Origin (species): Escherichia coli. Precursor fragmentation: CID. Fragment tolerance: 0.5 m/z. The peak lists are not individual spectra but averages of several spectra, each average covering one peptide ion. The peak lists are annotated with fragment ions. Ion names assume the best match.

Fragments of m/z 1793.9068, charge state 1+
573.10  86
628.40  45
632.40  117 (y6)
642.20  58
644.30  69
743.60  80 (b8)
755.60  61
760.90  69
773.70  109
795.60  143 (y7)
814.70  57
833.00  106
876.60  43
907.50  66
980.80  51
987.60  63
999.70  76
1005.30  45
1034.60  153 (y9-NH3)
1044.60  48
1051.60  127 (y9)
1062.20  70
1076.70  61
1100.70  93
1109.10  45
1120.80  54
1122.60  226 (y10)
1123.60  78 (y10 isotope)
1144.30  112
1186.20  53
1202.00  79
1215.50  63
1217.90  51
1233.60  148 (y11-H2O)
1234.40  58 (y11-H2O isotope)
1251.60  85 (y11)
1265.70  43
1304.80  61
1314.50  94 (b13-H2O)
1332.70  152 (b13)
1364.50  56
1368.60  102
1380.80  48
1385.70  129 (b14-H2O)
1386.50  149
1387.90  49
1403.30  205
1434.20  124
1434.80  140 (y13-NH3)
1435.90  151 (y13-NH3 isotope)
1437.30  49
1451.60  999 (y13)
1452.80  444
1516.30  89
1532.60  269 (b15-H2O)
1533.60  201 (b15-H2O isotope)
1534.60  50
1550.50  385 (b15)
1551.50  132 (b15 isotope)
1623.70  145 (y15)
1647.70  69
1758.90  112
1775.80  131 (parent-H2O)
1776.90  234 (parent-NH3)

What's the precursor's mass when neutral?
Applying (m/z − 1.00728) × 1 yields 1792.900 Da.

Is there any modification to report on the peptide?
No, none.

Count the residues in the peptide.
It contains 17 residues.

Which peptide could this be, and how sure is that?
AVGDSLEAQQYGIAFPK [99%]